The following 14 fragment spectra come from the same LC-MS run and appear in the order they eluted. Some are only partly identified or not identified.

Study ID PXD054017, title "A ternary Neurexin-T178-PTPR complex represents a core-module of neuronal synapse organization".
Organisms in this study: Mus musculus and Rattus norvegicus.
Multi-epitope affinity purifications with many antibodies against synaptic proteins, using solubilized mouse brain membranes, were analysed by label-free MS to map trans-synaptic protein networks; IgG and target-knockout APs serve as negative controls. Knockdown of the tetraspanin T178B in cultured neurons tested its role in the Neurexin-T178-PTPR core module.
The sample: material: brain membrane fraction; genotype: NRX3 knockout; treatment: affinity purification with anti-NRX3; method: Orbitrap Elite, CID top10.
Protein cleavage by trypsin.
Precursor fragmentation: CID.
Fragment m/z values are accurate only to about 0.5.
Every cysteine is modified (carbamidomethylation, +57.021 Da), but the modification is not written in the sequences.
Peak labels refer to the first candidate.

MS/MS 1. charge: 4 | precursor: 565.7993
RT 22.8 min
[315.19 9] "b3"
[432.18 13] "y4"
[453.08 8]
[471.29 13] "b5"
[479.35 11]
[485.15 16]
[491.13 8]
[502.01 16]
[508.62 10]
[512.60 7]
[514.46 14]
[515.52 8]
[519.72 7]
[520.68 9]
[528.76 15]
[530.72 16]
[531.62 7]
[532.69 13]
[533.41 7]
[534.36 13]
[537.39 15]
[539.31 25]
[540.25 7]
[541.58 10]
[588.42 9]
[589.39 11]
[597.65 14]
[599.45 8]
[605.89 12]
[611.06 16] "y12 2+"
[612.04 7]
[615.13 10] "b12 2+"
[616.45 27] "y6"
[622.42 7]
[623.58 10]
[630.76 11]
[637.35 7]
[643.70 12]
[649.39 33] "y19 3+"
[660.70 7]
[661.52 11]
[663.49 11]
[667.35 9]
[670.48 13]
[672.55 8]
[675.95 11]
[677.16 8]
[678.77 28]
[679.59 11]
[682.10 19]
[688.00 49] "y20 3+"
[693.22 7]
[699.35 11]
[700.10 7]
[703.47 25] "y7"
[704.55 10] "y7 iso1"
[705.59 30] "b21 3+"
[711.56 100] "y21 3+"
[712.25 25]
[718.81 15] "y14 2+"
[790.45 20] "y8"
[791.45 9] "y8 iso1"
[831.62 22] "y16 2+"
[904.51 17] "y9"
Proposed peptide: KADGVKPQTN[Deamidated]STKNSSAITSPK [0.85]; KADGVKPQ[Deamidated]TNSTKNSSAITSPK [0.10]

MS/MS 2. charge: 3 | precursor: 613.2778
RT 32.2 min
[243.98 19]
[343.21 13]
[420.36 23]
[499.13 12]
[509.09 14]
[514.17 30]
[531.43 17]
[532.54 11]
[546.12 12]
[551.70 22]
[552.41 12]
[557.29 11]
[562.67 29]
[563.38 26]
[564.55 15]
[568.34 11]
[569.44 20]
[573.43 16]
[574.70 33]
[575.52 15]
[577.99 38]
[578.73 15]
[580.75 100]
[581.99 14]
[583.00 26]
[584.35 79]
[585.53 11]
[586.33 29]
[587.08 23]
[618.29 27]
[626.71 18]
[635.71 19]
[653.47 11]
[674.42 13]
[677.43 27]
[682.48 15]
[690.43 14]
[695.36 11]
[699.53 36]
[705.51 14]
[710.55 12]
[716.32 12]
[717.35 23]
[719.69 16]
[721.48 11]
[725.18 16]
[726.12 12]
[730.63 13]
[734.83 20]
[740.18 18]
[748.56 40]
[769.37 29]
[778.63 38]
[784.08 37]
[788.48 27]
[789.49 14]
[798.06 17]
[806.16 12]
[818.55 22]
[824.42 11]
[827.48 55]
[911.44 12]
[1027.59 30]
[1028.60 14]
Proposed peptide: no reliable match

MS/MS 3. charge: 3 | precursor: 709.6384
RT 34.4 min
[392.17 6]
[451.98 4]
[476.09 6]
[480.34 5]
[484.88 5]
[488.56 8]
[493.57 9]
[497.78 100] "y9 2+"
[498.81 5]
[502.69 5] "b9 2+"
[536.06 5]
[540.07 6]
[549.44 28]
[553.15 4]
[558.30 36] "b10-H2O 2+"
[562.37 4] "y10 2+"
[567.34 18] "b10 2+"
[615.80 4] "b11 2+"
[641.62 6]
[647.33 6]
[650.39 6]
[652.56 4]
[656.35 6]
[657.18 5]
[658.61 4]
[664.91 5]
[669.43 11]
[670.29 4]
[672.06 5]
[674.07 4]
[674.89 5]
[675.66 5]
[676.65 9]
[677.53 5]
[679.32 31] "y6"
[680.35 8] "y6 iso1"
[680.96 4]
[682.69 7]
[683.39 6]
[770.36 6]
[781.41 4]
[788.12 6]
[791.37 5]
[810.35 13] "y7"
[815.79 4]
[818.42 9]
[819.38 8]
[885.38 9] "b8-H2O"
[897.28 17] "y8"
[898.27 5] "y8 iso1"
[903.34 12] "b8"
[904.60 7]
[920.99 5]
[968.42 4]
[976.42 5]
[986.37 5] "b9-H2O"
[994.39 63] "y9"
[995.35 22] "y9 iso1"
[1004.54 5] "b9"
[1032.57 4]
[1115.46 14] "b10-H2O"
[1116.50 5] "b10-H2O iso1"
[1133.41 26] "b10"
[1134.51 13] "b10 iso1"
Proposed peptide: ETGRENTDTEPSMSCIN[Deamidated]GK [0.85]; another sequence or form [0.15]

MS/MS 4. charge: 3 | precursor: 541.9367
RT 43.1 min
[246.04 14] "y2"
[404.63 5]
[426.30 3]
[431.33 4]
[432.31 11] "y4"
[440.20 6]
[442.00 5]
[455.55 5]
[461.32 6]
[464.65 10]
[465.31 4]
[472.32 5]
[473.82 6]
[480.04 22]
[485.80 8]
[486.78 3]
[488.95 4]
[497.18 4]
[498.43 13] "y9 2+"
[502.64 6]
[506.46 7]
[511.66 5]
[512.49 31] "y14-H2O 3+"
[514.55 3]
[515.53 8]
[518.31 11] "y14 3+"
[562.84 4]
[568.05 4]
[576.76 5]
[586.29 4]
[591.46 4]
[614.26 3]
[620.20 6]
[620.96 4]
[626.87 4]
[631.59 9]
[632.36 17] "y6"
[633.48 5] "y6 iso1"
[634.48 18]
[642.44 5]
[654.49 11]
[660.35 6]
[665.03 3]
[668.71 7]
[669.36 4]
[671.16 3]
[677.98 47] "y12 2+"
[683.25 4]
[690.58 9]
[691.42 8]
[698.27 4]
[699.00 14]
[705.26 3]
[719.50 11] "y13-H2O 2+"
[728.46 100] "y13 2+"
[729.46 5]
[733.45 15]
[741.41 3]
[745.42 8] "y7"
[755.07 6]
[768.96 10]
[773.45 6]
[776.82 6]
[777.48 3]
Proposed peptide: APTS[Formyl]DEIHITVGEAR [0.50]; APTSDEIHIT[Formyl]VGEAR [0.25]; another sequence or form [0.25]

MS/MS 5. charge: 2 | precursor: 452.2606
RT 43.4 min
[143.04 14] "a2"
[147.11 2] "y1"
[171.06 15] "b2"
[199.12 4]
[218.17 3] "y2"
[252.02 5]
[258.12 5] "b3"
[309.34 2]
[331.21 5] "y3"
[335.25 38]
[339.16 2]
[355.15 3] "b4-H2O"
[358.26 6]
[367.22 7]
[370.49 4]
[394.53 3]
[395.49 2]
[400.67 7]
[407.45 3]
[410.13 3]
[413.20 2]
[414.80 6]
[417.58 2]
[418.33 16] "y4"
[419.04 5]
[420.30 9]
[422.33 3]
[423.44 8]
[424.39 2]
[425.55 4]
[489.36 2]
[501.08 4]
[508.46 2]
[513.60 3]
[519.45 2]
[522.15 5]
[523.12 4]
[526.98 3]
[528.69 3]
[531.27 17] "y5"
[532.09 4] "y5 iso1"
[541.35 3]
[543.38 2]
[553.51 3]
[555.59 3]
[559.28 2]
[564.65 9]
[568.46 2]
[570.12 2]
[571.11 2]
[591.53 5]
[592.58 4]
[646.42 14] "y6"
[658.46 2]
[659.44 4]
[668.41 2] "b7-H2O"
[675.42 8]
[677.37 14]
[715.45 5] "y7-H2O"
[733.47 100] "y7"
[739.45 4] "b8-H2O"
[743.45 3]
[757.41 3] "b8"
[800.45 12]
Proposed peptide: GLSS[Formyl]LSLAK [0.90]

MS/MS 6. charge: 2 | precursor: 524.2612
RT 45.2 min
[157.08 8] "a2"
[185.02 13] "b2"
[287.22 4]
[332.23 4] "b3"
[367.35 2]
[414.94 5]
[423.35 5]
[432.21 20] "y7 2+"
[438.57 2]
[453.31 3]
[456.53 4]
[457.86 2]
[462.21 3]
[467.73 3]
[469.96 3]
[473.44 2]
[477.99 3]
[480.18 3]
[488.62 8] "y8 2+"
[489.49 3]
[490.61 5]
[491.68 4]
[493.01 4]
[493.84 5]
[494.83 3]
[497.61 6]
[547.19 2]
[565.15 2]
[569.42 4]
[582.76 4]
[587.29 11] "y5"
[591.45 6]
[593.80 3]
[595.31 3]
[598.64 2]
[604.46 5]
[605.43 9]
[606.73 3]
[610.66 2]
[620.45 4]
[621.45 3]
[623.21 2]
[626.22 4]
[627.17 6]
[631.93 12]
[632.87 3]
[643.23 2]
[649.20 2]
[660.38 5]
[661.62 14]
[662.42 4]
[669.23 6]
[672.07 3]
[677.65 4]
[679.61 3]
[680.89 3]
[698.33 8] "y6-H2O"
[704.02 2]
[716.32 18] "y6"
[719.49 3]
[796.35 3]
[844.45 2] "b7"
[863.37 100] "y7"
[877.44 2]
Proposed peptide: AIFT[Formyl]GYYGK [0.90]

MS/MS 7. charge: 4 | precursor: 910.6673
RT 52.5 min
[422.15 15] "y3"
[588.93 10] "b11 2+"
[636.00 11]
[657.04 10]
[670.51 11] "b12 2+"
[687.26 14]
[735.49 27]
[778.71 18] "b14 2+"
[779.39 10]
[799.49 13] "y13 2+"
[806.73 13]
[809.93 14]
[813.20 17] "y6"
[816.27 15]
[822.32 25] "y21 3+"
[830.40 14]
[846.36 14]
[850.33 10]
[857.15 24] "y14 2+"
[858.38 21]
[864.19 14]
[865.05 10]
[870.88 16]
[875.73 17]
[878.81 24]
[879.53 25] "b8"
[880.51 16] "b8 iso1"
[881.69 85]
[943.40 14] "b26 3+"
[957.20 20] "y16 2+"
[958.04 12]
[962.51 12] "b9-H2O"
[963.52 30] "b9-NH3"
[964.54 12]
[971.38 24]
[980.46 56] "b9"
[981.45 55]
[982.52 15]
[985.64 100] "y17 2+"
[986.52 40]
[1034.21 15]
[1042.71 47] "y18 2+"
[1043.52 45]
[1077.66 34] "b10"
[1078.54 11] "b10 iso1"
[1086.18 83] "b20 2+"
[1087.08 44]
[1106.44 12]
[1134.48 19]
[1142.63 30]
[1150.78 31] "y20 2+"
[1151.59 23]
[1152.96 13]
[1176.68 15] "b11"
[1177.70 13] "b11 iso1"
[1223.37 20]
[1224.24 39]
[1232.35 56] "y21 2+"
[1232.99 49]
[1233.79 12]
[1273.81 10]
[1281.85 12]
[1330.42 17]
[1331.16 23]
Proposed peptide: AIALCHNVTPVYESN[Deamidated]GVTDQAEAEKQFEDSCR [0.55]; AIALCHNVTPVYESNGVTDQAEAEKQFEDSCR picked at isotope +1 [0.30]; another sequence or form [0.15]

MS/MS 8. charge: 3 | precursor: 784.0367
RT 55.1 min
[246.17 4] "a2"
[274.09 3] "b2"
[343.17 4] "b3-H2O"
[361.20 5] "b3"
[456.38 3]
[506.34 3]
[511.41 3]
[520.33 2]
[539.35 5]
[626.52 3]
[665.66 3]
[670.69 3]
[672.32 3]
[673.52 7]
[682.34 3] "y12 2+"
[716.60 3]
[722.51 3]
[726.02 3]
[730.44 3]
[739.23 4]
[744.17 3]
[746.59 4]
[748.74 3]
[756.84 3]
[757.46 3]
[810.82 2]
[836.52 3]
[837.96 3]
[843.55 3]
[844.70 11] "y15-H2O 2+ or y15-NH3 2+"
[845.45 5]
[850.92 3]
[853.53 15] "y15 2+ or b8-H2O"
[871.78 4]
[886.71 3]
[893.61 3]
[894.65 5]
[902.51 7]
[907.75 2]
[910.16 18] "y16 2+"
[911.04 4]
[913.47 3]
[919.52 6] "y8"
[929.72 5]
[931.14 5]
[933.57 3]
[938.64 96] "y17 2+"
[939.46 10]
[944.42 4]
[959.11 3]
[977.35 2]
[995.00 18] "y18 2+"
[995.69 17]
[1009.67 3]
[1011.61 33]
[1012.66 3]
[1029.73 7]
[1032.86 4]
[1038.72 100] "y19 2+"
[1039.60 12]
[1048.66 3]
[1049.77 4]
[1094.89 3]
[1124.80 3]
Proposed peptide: CLSIGIQVDDAEEPEKMAESK picked at isotope +1 [0.99]

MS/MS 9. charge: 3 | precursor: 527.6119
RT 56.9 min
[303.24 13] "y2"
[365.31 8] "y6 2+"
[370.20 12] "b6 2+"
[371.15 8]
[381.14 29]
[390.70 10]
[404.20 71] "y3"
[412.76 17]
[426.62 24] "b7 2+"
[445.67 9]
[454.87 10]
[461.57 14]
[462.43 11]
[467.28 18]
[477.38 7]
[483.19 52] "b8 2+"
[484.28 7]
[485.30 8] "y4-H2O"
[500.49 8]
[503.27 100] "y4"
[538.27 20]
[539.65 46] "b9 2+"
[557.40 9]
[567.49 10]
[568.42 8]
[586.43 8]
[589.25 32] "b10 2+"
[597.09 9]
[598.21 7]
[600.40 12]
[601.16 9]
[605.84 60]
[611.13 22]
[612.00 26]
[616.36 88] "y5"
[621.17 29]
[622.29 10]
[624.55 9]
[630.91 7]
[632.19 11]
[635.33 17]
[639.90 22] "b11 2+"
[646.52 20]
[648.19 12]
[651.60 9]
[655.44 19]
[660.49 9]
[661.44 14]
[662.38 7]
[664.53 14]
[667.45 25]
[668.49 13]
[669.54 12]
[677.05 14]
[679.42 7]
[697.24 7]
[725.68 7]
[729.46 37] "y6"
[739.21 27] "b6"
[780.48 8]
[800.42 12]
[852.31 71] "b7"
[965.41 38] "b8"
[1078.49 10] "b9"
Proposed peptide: [Formyl]-HGVQECILLVTQR [0.75]; another sequence or form [0.25]

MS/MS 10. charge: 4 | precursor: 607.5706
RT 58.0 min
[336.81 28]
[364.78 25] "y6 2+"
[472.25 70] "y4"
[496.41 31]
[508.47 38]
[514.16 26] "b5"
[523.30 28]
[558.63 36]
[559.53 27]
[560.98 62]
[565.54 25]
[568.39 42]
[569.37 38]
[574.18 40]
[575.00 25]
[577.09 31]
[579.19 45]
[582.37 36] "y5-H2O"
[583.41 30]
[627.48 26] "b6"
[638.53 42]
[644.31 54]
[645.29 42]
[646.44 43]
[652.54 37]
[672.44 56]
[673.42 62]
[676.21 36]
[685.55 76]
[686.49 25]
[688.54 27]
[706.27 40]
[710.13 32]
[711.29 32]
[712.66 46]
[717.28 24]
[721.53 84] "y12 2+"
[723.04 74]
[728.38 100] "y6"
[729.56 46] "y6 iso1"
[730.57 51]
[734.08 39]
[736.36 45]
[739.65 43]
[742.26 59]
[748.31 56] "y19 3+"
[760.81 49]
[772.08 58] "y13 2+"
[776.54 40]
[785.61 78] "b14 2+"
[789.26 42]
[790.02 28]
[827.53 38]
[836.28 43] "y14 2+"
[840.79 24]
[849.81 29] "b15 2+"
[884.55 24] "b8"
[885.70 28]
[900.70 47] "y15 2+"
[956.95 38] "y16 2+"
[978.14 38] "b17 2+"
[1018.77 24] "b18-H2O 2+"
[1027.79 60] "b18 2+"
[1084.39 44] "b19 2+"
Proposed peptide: ALDTLLEQTPKEDDEQQVIIK picked at isotope +1 [0.98]

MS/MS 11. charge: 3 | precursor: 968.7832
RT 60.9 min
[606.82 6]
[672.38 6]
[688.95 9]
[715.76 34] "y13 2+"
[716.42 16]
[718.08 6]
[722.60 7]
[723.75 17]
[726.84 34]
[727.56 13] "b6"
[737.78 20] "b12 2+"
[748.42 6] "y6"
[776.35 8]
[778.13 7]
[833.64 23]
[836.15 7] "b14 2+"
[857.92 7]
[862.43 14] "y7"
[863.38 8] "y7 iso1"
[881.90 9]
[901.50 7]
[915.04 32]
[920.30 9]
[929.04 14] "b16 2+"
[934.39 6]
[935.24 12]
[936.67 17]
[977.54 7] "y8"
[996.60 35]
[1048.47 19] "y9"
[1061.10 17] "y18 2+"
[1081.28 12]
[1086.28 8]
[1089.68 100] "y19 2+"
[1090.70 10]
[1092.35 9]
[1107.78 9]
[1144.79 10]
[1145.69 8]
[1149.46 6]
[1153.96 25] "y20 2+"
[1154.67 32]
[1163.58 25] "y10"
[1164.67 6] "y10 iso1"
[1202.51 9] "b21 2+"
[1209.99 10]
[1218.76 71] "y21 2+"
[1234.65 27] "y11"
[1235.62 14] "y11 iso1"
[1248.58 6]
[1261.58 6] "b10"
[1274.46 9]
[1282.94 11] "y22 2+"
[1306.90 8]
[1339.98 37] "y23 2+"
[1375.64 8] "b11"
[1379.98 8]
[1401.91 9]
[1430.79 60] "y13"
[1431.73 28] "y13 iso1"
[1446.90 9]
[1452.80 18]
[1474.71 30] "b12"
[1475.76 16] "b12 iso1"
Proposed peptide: LLNQEEGEYYNVPVADADNCSLLQK and a sodium ion in place of a proton (+21.982 Da), position not fixed by the fragments [0.90]

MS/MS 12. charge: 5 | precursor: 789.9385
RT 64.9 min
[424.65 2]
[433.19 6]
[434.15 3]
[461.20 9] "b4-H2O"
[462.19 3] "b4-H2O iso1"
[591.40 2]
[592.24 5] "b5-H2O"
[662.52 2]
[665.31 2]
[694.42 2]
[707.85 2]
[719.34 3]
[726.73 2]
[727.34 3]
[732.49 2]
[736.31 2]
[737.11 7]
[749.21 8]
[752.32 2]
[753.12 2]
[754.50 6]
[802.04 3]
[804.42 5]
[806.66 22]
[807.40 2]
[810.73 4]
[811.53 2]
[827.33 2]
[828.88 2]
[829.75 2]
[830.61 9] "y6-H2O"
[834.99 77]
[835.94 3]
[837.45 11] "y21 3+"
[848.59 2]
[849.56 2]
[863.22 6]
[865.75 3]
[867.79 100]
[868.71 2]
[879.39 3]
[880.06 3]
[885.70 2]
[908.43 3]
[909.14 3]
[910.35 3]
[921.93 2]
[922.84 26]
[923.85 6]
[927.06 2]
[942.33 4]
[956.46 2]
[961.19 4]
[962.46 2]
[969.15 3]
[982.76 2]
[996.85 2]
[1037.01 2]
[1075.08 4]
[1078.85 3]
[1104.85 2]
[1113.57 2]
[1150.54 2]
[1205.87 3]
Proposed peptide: EEGYMLDDSHCVVSDSEAYHLGQEETDWFDKPR picked at isotope +1 [0.90]

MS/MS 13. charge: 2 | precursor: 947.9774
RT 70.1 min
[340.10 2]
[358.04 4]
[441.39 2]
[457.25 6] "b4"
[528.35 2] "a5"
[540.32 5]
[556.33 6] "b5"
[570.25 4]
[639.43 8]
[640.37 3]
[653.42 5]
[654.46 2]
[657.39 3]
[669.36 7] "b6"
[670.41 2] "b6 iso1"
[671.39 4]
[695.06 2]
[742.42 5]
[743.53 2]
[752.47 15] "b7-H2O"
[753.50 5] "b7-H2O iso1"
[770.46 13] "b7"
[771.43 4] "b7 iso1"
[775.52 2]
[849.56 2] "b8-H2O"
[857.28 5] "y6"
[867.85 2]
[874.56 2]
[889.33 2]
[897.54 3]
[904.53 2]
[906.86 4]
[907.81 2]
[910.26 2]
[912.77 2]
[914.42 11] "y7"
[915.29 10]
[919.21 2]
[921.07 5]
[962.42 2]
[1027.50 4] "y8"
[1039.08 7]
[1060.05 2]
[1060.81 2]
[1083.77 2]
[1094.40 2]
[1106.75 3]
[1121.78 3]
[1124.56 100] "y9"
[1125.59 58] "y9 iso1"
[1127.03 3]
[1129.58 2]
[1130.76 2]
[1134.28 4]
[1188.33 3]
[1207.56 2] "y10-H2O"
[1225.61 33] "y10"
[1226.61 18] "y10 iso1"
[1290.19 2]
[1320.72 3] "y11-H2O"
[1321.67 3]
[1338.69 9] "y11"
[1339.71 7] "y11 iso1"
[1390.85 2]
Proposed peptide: VVEEVLTPLGDCFM[Oxidation]LR picked at isotope +1 [0.99]

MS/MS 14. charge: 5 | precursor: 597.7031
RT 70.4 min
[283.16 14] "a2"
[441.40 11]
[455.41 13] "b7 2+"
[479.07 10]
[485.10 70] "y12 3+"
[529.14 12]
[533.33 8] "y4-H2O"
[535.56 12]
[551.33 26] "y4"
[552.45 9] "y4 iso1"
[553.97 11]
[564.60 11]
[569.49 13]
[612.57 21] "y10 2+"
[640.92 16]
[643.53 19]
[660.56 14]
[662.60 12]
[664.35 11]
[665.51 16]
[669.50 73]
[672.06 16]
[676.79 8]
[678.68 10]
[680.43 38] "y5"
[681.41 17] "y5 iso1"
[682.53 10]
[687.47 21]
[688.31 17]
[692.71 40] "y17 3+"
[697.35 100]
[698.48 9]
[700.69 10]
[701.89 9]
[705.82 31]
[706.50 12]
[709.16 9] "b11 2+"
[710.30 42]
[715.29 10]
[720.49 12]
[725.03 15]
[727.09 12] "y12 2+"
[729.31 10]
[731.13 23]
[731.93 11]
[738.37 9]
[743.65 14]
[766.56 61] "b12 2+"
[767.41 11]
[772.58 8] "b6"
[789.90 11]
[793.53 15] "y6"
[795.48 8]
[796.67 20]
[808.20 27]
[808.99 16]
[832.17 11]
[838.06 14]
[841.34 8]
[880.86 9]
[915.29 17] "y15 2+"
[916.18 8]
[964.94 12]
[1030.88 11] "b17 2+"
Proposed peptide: FYNHPLHFVFNDTKLDAMLEEFKK picked at isotope +1 [0.98]